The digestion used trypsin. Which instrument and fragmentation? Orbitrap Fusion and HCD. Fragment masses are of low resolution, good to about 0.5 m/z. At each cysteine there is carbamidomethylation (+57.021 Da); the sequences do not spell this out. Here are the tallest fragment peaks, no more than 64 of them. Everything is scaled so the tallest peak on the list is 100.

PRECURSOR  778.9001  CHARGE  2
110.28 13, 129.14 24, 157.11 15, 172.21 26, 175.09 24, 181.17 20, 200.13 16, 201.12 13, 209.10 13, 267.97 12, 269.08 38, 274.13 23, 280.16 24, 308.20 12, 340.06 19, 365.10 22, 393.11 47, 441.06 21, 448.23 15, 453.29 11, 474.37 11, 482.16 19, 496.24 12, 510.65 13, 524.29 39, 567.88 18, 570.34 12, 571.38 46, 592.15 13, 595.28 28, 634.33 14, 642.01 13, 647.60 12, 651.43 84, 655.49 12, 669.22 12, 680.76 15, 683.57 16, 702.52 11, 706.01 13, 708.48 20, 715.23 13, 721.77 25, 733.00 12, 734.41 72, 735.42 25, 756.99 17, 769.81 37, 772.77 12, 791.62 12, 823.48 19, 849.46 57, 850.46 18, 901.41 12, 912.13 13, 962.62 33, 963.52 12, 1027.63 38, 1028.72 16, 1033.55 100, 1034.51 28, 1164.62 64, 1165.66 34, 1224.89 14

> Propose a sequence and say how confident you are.
IAAHMALDYPAEVR (very high)

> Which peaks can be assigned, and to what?
y1-18 or a2 at 157.11; y1 at 175.09; y2 at 274.13; b4 at 393.11; y4 at 474.37; a5 at 496.24; b5 at 524.29; y5 at 571.38; b6 at 595.28; y11^2+ at 651.43; b7 at 708.48; y6 at 734.41; y6 isotope at 735.42; precursor-18^2+ at 769.81; b8 at 823.48; y7 at 849.46; y7 isotope at 850.46; y8 at 962.62; y8 isotope at 963.52; y9 at 1033.55; y9 isotope at 1034.51; y10 at 1164.62; y10 isotope at 1165.66

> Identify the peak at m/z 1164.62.
Ion y10 is the peak at m/z 1164.62: the last 10 residues (MALDYPAEVR), charge 1+.

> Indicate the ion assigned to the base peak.
What appears at m/z 1033.55 is y9, namely the last 9 residues (ALDYPAEVR), charge 1+.